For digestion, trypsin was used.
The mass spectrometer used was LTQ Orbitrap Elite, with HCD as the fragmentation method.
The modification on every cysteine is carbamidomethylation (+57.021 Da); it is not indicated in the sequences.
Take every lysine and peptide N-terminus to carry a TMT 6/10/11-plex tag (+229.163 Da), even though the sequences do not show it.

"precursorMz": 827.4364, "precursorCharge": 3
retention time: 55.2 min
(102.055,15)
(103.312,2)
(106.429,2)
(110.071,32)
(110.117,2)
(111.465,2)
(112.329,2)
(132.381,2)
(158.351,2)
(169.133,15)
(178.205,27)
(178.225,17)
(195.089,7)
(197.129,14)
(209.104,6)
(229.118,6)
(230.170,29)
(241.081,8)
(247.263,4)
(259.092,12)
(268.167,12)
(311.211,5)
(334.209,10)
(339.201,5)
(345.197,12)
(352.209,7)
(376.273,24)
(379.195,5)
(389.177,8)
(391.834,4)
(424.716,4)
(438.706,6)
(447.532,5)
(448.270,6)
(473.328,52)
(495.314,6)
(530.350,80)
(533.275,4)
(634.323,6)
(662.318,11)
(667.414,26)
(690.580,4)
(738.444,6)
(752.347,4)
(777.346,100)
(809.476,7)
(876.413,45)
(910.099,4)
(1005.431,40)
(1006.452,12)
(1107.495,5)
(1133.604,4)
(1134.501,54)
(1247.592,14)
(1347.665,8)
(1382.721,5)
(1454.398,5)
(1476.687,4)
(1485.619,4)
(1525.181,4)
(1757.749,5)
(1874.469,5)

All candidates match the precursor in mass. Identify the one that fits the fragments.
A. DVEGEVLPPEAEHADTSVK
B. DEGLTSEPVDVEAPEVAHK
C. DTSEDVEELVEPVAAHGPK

The answer is C, DTSEDVEELVEPVAAHGPK. Matching b and y ions: 2 for A, 2 for B and 14 for C.

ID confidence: 99%
Annotated peaks:
777.35 → b5
530.35 → y3
1134.50 → b8
473.33 → y2
876.41 → b6
110.07 → H immonium
230.17 → whole tag
667.41 → y4
376.27 → y1
169.13 → internal PV-CO
102.06 → E immonium
1247.59 → b9
197.13 → internal PV
259.09 → internal EE
268.17 → internal PVA
345.20 → b1
662.32 → b4
334.21 → y4++
241.08 → internal EE-H2O
809.48 → y6
195.09 → internal HG
229.12 → internal VE
634.32 → a4
738.44 → y5
209.10 → internal AH
339.20 → internal PVAA
533.28 → b3